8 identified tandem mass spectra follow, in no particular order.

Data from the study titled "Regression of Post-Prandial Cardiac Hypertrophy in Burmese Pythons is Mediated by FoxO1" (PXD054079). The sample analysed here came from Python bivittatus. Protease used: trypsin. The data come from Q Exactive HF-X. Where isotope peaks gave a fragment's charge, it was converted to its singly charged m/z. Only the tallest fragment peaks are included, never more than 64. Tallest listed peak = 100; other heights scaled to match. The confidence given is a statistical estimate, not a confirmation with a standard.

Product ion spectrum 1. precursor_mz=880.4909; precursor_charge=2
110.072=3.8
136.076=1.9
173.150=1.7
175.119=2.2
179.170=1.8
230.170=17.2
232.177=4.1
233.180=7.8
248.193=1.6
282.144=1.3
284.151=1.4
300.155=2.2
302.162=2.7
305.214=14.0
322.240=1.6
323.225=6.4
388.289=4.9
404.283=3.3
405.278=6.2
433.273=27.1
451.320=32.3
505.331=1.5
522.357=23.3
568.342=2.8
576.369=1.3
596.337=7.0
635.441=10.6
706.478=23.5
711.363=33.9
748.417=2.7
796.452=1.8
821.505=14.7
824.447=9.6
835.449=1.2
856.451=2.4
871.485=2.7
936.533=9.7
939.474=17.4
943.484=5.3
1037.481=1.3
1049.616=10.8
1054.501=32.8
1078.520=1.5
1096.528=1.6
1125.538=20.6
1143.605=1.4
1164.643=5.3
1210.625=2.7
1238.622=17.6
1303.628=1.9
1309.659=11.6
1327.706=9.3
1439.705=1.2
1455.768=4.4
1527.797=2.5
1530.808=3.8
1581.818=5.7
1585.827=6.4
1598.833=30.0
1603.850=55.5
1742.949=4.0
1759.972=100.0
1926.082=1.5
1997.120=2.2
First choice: (tmtpro)-QYDIDDALAK(tmtpro) (99%)
Molecular formula: C66[13C]14H128N14[15N]4O25
Calculated mass: 1758.9649 Da
Backbone bonds with an ion: 9 of 9
Protein match: Plectin isoform X1 (LOC103048428, A0A9F3QTW4)
Position in protein: 4211-4220
Measured neutral mass: 1758.967 Da
Order taken from the database: none
Interpreted peaks:
110.072=3.8 (n/a)
136.076=1.9 (immonium Y)
173.150=1.7 (n/a)
175.119=2.2 (n/a)
179.170=1.8 (n/a)
230.170=17.2 (n/a)
232.177=4.1 (n/a)
233.180=7.8 (n/a)
248.193=1.6 (n/a)
282.144=1.3 (n/a)
284.151=1.4 (n/a)
300.155=2.2 (int(DAL))
302.162=2.7 (n/a)
305.214=14.0 (intact tag)
322.240=1.6 (n/a)
323.225=6.4 (n/a)
388.289=4.9 (n/a)
404.283=3.3 (n/a)
405.278=6.2 (a1)
433.273=27.1 (b1)
451.320=32.3 (y1)
505.331=1.5 (y2-NH3)
522.357=23.3 (y2)
568.342=2.8 (a2)
576.369=1.3 (n/a)
596.337=7.0 (b2)
635.441=10.6 (y3)
706.478=23.5 (y4)
711.363=33.9 (b3)
748.417=2.7 (n/a)
796.452=1.8 (a4)
821.505=14.7 (y5)
824.447=9.6 (b4)
835.449=1.2 (n/a)
856.451=2.4 (n/a)
871.485=2.7 (prec-H2O++)
936.533=9.7 (y6)
939.474=17.4 (b5)
943.484=5.3 (n/a)
1037.481=1.3 (b6-NH3)
1049.616=10.8 (y7)
1054.501=32.8 (b6)
1078.520=1.5 (n/a)
1096.528=1.6 (n/a)
1125.538=20.6 (b7)
1143.605=1.4 (n/a)
1164.643=5.3 (y8)
1210.625=2.7 (a8)
1238.622=17.6 (b8)
1303.628=1.9 (n/a)
1309.659=11.6 (b9)
1327.706=9.3 (y9)
1439.705=1.2 (n/a)
1455.768=4.4 (n/a)
1527.797=2.5 (n/a)
1530.808=3.8 (n/a)
1581.818=5.7 (n/a)
1585.827=6.4 (n/a)
1598.833=30.0 (n/a)
1603.850=55.5 (n/a)
1742.949=4.0 (n/a)
1759.972=100.0 (prec)
1926.082=1.5 (n/a)
1997.120=2.2 (n/a)

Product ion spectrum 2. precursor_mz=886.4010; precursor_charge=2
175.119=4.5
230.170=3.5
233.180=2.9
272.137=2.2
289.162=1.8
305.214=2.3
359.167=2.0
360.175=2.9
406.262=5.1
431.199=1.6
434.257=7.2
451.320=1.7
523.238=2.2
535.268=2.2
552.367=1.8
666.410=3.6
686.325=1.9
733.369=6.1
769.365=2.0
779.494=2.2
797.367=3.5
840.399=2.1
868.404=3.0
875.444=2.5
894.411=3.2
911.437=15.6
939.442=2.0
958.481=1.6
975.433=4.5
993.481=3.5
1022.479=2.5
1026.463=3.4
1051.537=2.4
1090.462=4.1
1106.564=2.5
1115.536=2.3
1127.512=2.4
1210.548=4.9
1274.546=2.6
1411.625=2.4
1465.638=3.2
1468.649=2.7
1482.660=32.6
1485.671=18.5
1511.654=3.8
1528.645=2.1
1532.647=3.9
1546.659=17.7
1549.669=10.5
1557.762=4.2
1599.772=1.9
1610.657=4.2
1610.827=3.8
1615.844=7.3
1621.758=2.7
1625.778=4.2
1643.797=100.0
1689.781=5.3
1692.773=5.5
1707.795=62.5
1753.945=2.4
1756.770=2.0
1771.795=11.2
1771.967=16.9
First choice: (tmtpro)-EM(ox)TDAAM(ox)FYSNR (90%)
Molecular formula: C68[13C]7H115N17[15N]2O26S2
Calculated mass: 1770.7878 Da
Backbone bonds with an ion: 8 of 11
Protein match: Adenylyl cyclase-associated protein (CAP1, A0A9F2QYB0)
Position in protein: 155-166
Measured neutral mass: 1770.787 Da
Order taken from the database: M2-T3, F8-S10
Interpreted peaks:
175.119=4.5 (y1)
230.170=3.5 (n/a)
233.180=2.9 (n/a)
272.137=2.2 (y2-NH3)
289.162=1.8 (y2)
305.214=2.3 (intact tag)
359.167=2.0 (y3-NH3)
360.175=2.9 (n/a)
406.262=5.1 (a1)
431.199=1.6 (n/a)
434.257=7.2 (b1)
451.320=1.7 (n/a)
523.238=2.2 (n/a)
535.268=2.2 (n/a)
552.367=1.8 (n/a)
666.410=3.6 (n/a)
686.325=1.9 (y5)
733.369=6.1 (b4-CH4SO)
769.365=2.0 (y6-CH4SO)
779.494=2.2 (n/a)
797.367=3.5 (b4)
840.399=2.1 (y7-CH4SO)
868.404=3.0 (b5)
875.444=2.5 (b6-CH4SO)
894.411=3.2 (n/a)
911.437=15.6 (y8-CH4SO)
939.442=2.0 (b6)
958.481=1.6 (n/a)
975.433=4.5 (y8)
993.481=3.5 (n/a)
1022.479=2.5 (b7-CH4SO)
1026.463=3.4 (y9-CH4SO)
1051.537=2.4 (n/a)
1090.462=4.1 (y9)
1106.564=2.5 (n/a)
1115.536=2.3 (n/a)
1127.512=2.4 (y10-CH4SO)
1210.548=4.9 (n/a)
1274.546=2.6 (y11-CH4SO)
1411.625=2.4 (n/a)
1465.638=3.2 (b10-H2O)
1468.649=2.7 (n/a)
1482.660=32.6 (n/a)
1485.671=18.5 (n/a)
1511.654=3.8 (n/a)
1528.645=2.1 (n/a)
1532.647=3.9 (n/a)
1546.659=17.7 (n/a)
1549.669=10.5 (n/a)
1557.762=4.2 (n/a)
1599.772=1.9 (n/a)
1610.657=4.2 (n/a)
1610.827=3.8 (n/a)
1615.844=7.3 (n/a)
1621.758=2.7 (n/a)
1625.778=4.2 (n/a)
1643.797=100.0 (n/a)
1689.781=5.3 (n/a)
1692.773=5.5 (n/a)
1707.795=62.5 (n/a)
1753.945=2.4 (n/a)
1756.770=2.0 (n/a)
1771.795=11.2 (prec)
1771.967=16.9 (n/a)

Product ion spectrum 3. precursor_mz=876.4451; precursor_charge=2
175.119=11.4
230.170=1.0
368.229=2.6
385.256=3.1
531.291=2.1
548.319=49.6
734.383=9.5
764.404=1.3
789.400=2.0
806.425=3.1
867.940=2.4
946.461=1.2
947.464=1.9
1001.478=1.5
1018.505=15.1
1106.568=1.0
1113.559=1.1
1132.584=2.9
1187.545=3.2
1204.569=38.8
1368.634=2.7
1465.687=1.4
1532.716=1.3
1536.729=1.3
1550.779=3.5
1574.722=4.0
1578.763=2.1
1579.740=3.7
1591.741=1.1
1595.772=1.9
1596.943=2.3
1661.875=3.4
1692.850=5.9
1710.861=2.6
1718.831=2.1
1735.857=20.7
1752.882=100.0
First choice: (tmtpro)-C(cam)NARPDADYPLR (90%)
Molecular formula: C68[13C]7H119N21[15N]2O23S
Calculated mass: 1750.8745 Da
Backbone bonds with an ion: 5 of 11
Protein match: Density-regulated protein (DENR, A0A9F2RBD0)
Position in protein: 57-68
Measured neutral mass: 1750.876 Da
Order taken from the database: C1-R4, P5-D6, A7-D8, P10-L11
Interpreted peaks:
175.119=11.4 (y1)
230.170=1.0 (n/a)
368.229=2.6 (y3-NH3)
385.256=3.1 (y3)
531.291=2.1 (y4-NH3)
548.319=49.6 (y4)
734.383=9.5 (y6)
764.404=1.3 (n/a)
789.400=2.0 (n/a)
806.425=3.1 (b4)
867.940=2.4 (n/a)
946.461=1.2 (y8)
947.464=1.9 (n/a)
1001.478=1.5 (b6-NH3)
1018.505=15.1 (b6)
1106.568=1.0 (n/a)
1113.559=1.1 (n/a)
1132.584=2.9 (n/a)
1187.545=3.2 (b8-NH3)
1204.569=38.8 (b8)
1368.634=2.7 (n/a)
1465.687=1.4 (n/a)
1532.716=1.3 (n/a)
1536.729=1.3 (n/a)
1550.779=3.5 (n/a)
1574.722=4.0 (n/a)
1578.763=2.1 (n/a)
1579.740=3.7 (n/a)
1591.741=1.1 (n/a)
1595.772=1.9 (n/a)
1596.943=2.3 (n/a)
1661.875=3.4 (n/a)
1692.850=5.9 (n/a)
1710.861=2.6 (n/a)
1718.831=2.1 (n/a)
1735.857=20.7 (n/a)
1752.882=100.0 (n/a)

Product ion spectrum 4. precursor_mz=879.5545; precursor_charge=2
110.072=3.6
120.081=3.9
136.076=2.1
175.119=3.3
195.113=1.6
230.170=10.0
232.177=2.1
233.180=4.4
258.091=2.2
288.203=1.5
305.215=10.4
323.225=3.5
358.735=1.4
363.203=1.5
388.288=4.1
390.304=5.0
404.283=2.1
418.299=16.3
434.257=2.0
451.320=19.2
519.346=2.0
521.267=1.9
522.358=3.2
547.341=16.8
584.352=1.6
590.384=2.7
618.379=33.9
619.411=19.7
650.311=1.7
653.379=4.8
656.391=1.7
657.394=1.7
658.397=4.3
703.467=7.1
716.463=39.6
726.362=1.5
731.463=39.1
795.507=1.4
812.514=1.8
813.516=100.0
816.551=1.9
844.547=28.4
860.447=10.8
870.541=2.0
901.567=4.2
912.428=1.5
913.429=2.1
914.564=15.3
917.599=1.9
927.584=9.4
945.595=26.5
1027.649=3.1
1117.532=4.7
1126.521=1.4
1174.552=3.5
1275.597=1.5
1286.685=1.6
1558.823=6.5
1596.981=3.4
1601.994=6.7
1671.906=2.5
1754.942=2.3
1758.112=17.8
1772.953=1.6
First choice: (tmtpro)-LEAIITPPPAK(tmtpro) (99%)
Molecular formula: C70[13C]14H142N14[15N]4O21
Calculated mass: 1757.0948 Da
Backbone bonds with an ion: 10 of 10
Protein match: Core histone macro-H2A (LOC103063947, A0A9F2QW42)
Position in protein: 124-134
Measured neutral mass: 1757.094 Da
Order taken from the database: none
Interpreted peaks:
110.072=3.6 (n/a)
120.081=3.9 (n/a)
136.076=2.1 (n/a)
175.119=3.3 (n/a)
195.113=1.6 (int(PP))
230.170=10.0 (n/a)
232.177=2.1 (n/a)
233.180=4.4 (n/a)
258.091=2.2 (n/a)
288.203=1.5 (n/a)
305.215=10.4 (intact tag)
323.225=3.5 (n/a)
358.735=1.4 (n/a)
363.203=1.5 (int(PPPA))
388.288=4.1 (n/a)
390.304=5.0 (a1)
404.283=2.1 (n/a)
418.299=16.3 (b1)
434.257=2.0 (n/a)
451.320=19.2 (y1)
519.346=2.0 (a2)
521.267=1.9 (n/a)
522.358=3.2 (y2)
547.341=16.8 (b2)
584.352=1.6 (n/a)
590.384=2.7 (a3)
618.379=33.9 (b3)
619.411=19.7 (y3)
650.311=1.7 (n/a)
653.379=4.8 (n/a)
656.391=1.7 (n/a)
657.394=1.7 (n/a)
658.397=4.3 (n/a)
703.467=7.1 (a4)
716.463=39.6 (y4)
726.362=1.5 (n/a)
731.463=39.1 (b4)
795.507=1.4 (n/a)
812.514=1.8 (n/a)
813.516=100.0 (y5)
816.551=1.9 (a5)
844.547=28.4 (b5)
860.447=10.8 (n/a)
870.541=2.0 (n/a)
901.567=4.2 (n/a)
912.428=1.5 (n/a)
913.429=2.1 (n/a)
914.564=15.3 (y6)
917.599=1.9 (a6)
927.584=9.4 (b6-H2O)
945.595=26.5 (b6)
1027.649=3.1 (y7)
1117.532=4.7 (n/a)
1126.521=1.4 (n/a)
1174.552=3.5 (n/a)
1275.597=1.5 (n/a)
1286.685=1.6 (n/a)
1558.823=6.5 (n/a)
1596.981=3.4 (n/a)
1601.994=6.7 (n/a)
1671.906=2.5 (n/a)
1754.942=2.3 (n/a)
1758.112=17.8 (prec)
1772.953=1.6 (n/a)

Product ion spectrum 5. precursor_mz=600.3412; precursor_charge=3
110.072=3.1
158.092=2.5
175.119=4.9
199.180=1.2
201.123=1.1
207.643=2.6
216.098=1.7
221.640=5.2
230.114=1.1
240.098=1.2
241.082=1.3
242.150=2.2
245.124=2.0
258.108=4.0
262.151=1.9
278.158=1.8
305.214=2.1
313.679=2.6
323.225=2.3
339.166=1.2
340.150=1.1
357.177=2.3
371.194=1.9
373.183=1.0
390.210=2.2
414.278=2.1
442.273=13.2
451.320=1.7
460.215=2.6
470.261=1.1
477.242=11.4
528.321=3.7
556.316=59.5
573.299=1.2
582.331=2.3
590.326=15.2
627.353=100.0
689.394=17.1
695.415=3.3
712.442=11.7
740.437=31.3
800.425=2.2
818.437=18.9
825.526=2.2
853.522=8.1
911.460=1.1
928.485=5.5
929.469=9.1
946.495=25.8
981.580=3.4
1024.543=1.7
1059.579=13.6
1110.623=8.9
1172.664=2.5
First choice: (tmtpro)-HNALIQEVISQSR (99%)
Molecular formula: C71[13C]7H132N22[15N]2O24
Calculated mass: 1798.0022 Da
Backbone bonds with an ion: 12 of 12
Protein match: Cullin-2 (CUL2, A0A9F5MX07)
Position in protein: 716-728
Measured neutral mass: 1798.002 Da
Order taken from the database: none
Interpreted peaks:
110.072=3.1 (immonium H)
158.092=2.5 (y1-NH3)
175.119=4.9 (y1)
199.180=1.2 (n/a)
201.123=1.1 (int(IS))
207.643=2.6 (n/a)
216.098=1.7 (int(SQ))
221.640=5.2 (b1++)
230.114=1.1 (int(QE-CO))
240.098=1.2 (int(QE-H2O))
241.082=1.3 (n/a)
242.150=2.2 (int(IQ))
245.124=2.0 (y2-NH3)
258.108=4.0 (int(QE))
262.151=1.9 (y2)
278.158=1.8 (n/a)
305.214=2.1 (intact tag)
313.679=2.6 (n/a)
323.225=2.3 (n/a)
339.166=1.2 (int(QEV-H2O))
340.150=1.1 (n/a)
357.177=2.3 (int(QEV))
371.194=1.9 (int(IQE))
373.183=1.0 (y3-NH3)
390.210=2.2 (y3)
414.278=2.1 (a1)
442.273=13.2 (b1)
451.320=1.7 (n/a)
460.215=2.6 (y4-NH3)
470.261=1.1 (int(IQEV))
477.242=11.4 (y4)
528.321=3.7 (a2)
556.316=59.5 (b2)
573.299=1.2 (y5-NH3)
582.331=2.3 (n/a)
590.326=15.2 (y5)
627.353=100.0 (b3)
689.394=17.1 (y6)
695.415=3.3 (n/a)
712.442=11.7 (a4)
740.437=31.3 (b4)
800.425=2.2 (y7-H2O)
818.437=18.9 (y7)
825.526=2.2 (a5)
853.522=8.1 (b5)
911.460=1.1 (n/a)
928.485=5.5 (y8-H2O)
929.469=9.1 (y8-NH3)
946.495=25.8 (y8)
981.580=3.4 (b6)
1024.543=1.7 (n/a)
1059.579=13.6 (y9)
1110.623=8.9 (b7)
1172.664=2.5 (y10)

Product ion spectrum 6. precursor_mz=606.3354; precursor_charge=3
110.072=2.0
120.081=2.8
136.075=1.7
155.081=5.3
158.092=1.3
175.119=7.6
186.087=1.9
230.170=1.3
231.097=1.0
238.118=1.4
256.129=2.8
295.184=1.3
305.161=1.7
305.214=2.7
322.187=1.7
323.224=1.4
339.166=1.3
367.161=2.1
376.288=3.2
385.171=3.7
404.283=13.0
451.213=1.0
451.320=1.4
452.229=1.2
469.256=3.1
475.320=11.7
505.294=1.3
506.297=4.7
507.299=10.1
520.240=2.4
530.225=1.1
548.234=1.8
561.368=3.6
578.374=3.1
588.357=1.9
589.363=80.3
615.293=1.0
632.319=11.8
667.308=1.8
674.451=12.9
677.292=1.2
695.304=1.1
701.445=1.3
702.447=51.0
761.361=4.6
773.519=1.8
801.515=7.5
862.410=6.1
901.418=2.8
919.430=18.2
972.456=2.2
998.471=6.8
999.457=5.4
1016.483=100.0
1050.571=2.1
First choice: (tmtpro)-VANLVPGTEYFFR (99%)
Molecular formula: C80[13C]7H130N18[15N]2O22
Calculated mass: 1815.9844 Da
Backbone bonds with an ion: 12 of 12
Protein match: Titin (TTN, A0A9F5I8Y1)
Position in protein: 18052-18064
Measured neutral mass: 1815.984 Da
Order taken from the database: none
Interpreted peaks:
110.072=2.0 (n/a)
120.081=2.8 (immonium F)
136.075=1.7 (immonium Y)
155.081=5.3 (int(PG))
158.092=1.3 (y1-NH3)
175.119=7.6 (y1)
186.087=1.9 (int(AN))
230.170=1.3 (n/a)
231.097=1.0 (int(TE))
238.118=1.4 (int(PGT-H2O))
256.129=2.8 (int(PGT))
295.184=1.3 (n/a)
305.161=1.7 (y2-NH3)
305.214=2.7 (intact tag)
322.187=1.7 (y2)
323.224=1.4 (n/a)
339.166=1.3 (n/a)
367.161=2.1 (n/a)
376.288=3.2 (a1)
385.171=3.7 (int(PGTE))
404.283=13.0 (b1)
451.213=1.0 (y7-H2O++)
451.320=1.4 (n/a)
452.229=1.2 (y3-NH3)
469.256=3.1 (y3)
475.320=11.7 (b2)
505.294=1.3 (n/a)
506.297=4.7 (n/a)
507.299=10.1 (n/a)
520.240=2.4 (n/a)
530.225=1.1 (n/a)
548.234=1.8 (int(PGTEY))
561.368=3.6 (a3)
578.374=3.1 (n/a)
588.357=1.9 (n/a)
589.363=80.3 (b3)
615.293=1.0 (y4-NH3)
632.319=11.8 (y4)
667.308=1.8 (n/a)
674.451=12.9 (a4)
677.292=1.2 (n/a)
695.304=1.1 (int(PGTEYF))
701.445=1.3 (n/a)
702.447=51.0 (b4)
761.361=4.6 (y5)
773.519=1.8 (a5)
801.515=7.5 (b5)
862.410=6.1 (y6)
901.418=2.8 (y7-H2O)
919.430=18.2 (y7)
972.456=2.2 (n/a)
998.471=6.8 (y8-H2O)
999.457=5.4 (y8-NH3)
1016.483=100.0 (y8)
1050.571=2.1 (n/a)

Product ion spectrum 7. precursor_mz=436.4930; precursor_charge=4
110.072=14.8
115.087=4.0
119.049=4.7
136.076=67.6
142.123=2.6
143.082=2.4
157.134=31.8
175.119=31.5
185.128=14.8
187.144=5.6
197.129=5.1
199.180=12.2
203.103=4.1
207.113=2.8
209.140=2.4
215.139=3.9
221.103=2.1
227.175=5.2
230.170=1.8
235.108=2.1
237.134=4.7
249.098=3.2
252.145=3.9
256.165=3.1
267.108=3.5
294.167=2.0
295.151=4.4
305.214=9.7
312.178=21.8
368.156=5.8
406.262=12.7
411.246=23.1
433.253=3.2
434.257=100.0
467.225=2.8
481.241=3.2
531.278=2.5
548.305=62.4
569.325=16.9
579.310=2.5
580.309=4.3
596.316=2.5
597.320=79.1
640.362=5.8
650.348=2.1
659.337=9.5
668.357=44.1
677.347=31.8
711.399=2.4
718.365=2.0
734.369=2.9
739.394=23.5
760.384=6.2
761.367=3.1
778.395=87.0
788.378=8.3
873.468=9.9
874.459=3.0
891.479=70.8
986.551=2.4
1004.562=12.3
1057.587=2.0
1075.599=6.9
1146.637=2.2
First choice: (tmtpro)-EYAAILTEHVHR (99%)
Molecular formula: C72[13C]7H124N20[15N]2O22
Calculated mass: 1741.9436 Da
Backbone bonds with an ion: 11 of 11
Protein match: Catenin alpha-3-like (LOC103057501, A0A9F2KWL9)
Position in protein: 48-59
Measured neutral mass: 1741.943 Da
Order taken from the database: none
Interpreted peaks:
110.072=14.8 (immonium H)
115.087=4.0 (int(AA-CO))
119.049=4.7 (n/a)
136.076=67.6 (immonium Y)
142.123=2.6 (n/a)
143.082=2.4 (int(AA))
157.134=31.8 (int(AI-CO))
175.119=31.5 (y1)
185.128=14.8 (int(AI))
187.144=5.6 (int(LT-CO))
197.129=5.1 (int(LT-H2O))
199.180=12.2 (int(IL-CO))
203.103=4.1 (n/a)
207.113=2.8 (int(YA-CO))
209.140=2.4 (int(HV-CO))
215.139=3.9 (int(LT))
221.103=2.1 (n/a)
227.175=5.2 (int(IL))
230.170=1.8 (n/a)
235.108=2.1 (int(YA))
237.134=4.7 (int(HV))
249.098=3.2 (int(EH-H2O))
252.145=3.9 (n/a)
256.165=3.1 (int(AAI))
267.108=3.5 (int(EH))
294.167=2.0 (y2-H2O)
295.151=4.4 (y2-NH3)
305.214=9.7 (intact tag)
312.178=21.8 (y2)
368.156=5.8 (int(TEH))
406.262=12.7 (a1)
411.246=23.1 (y3)
433.253=3.2 (n/a)
434.257=100.0 (b1)
467.225=2.8 (int(TEHV))
481.241=3.2 (int(LTEH))
531.278=2.5 (y4-NH3)
548.305=62.4 (y4)
569.325=16.9 (a2)
579.310=2.5 (b2-H2O)
580.309=4.3 (n/a)
596.316=2.5 (n/a)
597.320=79.1 (b2)
640.362=5.8 (a3)
650.348=2.1 (b3-H2O)
659.337=9.5 (y5-H2O)
668.357=44.1 (b3)
677.347=31.8 (y5)
711.399=2.4 (a4)
718.365=2.0 (n/a)
734.369=2.9 (n/a)
739.394=23.5 (b4)
760.384=6.2 (y6-H2O)
761.367=3.1 (y6-NH3)
778.395=87.0 (y6)
788.378=8.3 (n/a)
873.468=9.9 (y7-H2O)
874.459=3.0 (y7-NH3)
891.479=70.8 (y7)
986.551=2.4 (y8-H2O)
1004.562=12.3 (y8)
1057.587=2.0 (y9-H2O)
1075.599=6.9 (y9)
1146.637=2.2 (y10)

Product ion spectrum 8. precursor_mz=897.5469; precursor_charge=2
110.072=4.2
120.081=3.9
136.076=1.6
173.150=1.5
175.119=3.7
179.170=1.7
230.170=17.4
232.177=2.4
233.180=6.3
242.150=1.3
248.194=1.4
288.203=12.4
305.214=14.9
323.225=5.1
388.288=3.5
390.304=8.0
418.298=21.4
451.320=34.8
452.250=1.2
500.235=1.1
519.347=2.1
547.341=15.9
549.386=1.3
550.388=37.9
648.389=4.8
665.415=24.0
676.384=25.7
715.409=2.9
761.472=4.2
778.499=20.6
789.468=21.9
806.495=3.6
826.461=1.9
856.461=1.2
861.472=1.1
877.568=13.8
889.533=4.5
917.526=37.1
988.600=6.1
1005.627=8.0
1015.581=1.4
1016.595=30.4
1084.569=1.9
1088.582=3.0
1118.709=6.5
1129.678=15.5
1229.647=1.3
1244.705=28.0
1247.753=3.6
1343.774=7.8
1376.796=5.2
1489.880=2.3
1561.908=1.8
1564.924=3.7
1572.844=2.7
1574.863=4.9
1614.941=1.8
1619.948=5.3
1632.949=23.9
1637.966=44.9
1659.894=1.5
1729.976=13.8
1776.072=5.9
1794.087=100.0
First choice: (tmtpro)-LEELQVIDVK(tmtpro) (99%)
Molecular formula: C69[13C]14H142N14[15N]4O24
Calculated mass: 1793.0795 Da
Backbone bonds with an ion: 9 of 9
Protein match: DNA damage-binding protein 1 (DDB1, A0A9F2RAW5)
Position in protein: 159-168
Measured neutral mass: 1793.079 Da
Order taken from the database: none
Interpreted peaks:
110.072=4.2 (n/a)
120.081=3.9 (n/a)
136.076=1.6 (n/a)
173.150=1.5 (n/a)
175.119=3.7 (n/a)
179.170=1.7 (n/a)
230.170=17.4 (n/a)
232.177=2.4 (n/a)
233.180=6.3 (n/a)
242.150=1.3 (int(LQ))
248.194=1.4 (n/a)
288.203=12.4 (n/a)
305.214=14.9 (intact tag)
323.225=5.1 (n/a)
388.288=3.5 (n/a)
390.304=8.0 (a1)
418.298=21.4 (b1)
451.320=34.8 (y1)
452.250=1.2 (n/a)
500.235=1.1 (int(EELQ))
519.347=2.1 (a2)
547.341=15.9 (b2)
549.386=1.3 (n/a)
550.388=37.9 (y2)
648.389=4.8 (a3)
665.415=24.0 (y3)
676.384=25.7 (b3)
715.409=2.9 (n/a)
761.472=4.2 (y4-NH3)
778.499=20.6 (y4)
789.468=21.9 (b4)
806.495=3.6 (n/a)
826.461=1.9 (n/a)
856.461=1.2 (n/a)
861.472=1.1 (n/a)
877.568=13.8 (y5)
889.533=4.5 (a5)
917.526=37.1 (b5)
988.600=6.1 (y6-NH3)
1005.627=8.0 (y6)
1015.581=1.4 (n/a)
1016.595=30.4 (b6)
1084.569=1.9 (n/a)
1088.582=3.0 (n/a)
1118.709=6.5 (y7)
1129.678=15.5 (b7)
1229.647=1.3 (n/a)
1244.705=28.0 (b8)
1247.753=3.6 (y8)
1343.774=7.8 (b9)
1376.796=5.2 (y9)
1489.880=2.3 (n/a)
1561.908=1.8 (n/a)
1564.924=3.7 (n/a)
1572.844=2.7 (n/a)
1574.863=4.9 (n/a)
1614.941=1.8 (n/a)
1619.948=5.3 (n/a)
1632.949=23.9 (n/a)
1637.966=44.9 (n/a)
1659.894=1.5 (n/a)
1729.976=13.8 (n/a)
1776.072=5.9 (n/a)
1794.087=100.0 (prec)